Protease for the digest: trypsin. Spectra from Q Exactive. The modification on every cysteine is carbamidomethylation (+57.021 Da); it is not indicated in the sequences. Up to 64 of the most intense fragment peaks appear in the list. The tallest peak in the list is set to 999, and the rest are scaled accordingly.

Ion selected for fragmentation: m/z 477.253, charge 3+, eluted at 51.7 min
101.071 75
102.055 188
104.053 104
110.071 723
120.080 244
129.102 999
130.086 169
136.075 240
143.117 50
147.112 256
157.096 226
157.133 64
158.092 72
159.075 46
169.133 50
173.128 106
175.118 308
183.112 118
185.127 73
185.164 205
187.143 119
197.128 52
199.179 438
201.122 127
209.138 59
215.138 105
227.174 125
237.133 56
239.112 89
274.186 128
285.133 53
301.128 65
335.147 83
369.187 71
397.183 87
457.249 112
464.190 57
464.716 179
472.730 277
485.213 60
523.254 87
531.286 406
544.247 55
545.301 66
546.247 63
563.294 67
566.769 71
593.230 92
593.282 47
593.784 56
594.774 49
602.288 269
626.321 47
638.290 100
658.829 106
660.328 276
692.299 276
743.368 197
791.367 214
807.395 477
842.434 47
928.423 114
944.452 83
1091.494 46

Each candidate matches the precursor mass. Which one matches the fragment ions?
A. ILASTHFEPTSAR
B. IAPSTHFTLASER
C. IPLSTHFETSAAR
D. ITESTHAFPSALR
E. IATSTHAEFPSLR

Option: A; peptide: ILASTHFEPTSAR. Per candidate, the matched b and y ions number 11 for A, 3 for B, 2 for C, 3 for D and 3 for E.

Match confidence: 0.99
Fragment ions: E immonium (102.055), H immonium (110.071), F immonium (120.080), int LA-CO (157.133), y1-NH3 (158.092), int AS (159.075), y1 (175.118), int LA (185.127), a2 (199.179), b2 (227.174), int TH (239.112), int HF (285.133), int ASTH (397.183), y8^2 (472.730), y9^2 (523.254), y5 (531.286), y10^2 (566.769), y11-H2O^2 (593.282), y11-H2O^2 iso1 (593.784), y11^2 (602.288), y12^2 (658.829), y6 (660.328), y7 (807.395), y8 (944.452)